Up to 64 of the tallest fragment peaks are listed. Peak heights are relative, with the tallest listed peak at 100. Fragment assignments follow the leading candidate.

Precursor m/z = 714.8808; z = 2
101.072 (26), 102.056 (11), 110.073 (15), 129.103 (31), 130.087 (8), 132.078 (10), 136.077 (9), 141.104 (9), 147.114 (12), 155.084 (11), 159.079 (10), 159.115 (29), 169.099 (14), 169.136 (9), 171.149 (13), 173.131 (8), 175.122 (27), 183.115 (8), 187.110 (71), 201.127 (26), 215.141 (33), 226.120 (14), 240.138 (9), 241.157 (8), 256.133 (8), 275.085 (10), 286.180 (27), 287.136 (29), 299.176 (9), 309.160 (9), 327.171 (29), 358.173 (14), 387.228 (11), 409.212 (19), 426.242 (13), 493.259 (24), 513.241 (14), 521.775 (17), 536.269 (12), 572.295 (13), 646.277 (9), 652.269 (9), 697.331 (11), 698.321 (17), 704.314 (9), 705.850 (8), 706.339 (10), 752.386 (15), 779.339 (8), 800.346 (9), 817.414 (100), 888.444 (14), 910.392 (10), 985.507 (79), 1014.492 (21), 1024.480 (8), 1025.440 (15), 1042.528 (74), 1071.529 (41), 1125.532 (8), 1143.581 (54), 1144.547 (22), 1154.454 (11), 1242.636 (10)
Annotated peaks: imm. Q at 101.072 | imm. E at 102.056 | y_1-18 at 129.103 | y_1-17 at 130.087 | y_1 at 147.114 | GP internal at 155.084 | TG internal at 159.079 | a_2 at 159.115 | b_2-18 at 169.099 | VT-28 internal at 173.131 | VT-18 internal at 183.115 | b_2 at 187.110 | VT internal at 201.127 | GPA internal at 226.120 | TGP internal at 256.133 | b_3 at 286.180 | TGPA internal at 327.171 | b_4 at 387.228 | y_8^2 at 409.212 | b_5-18 at 426.242 | y_10^2 at 493.259 | y_11^2 at 521.775 | y_12^2 at 572.295 | y_8 at 817.414 | y_9 at 888.444 | y_10 at 985.507 | y_11 at 1042.528 | y_12 at 1143.581 | y_13 at 1242.636
Ranked matches:
1) SVVTGPAPSQEAGTK (prob. 0.99)
Modifications: none
Monoisotopic mass: 1427.7256 Da
Mass error: +15.0 ppm
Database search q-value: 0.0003
Source protein: Protein-glutamine gamma-glutamyltransferase 2 (TGM2, P21980)
Position in protein: 60-74
Measured neutral mass: 1427.747 Da

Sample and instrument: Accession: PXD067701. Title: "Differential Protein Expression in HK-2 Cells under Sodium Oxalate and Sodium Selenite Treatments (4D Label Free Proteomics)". The sample was prepared from Homo sapiens. Conditions of this sample: strain: HK-2; material: cells. Digestion enzyme: trypsin. Recorded with HCD fragmentation (instrument: Q Exactive).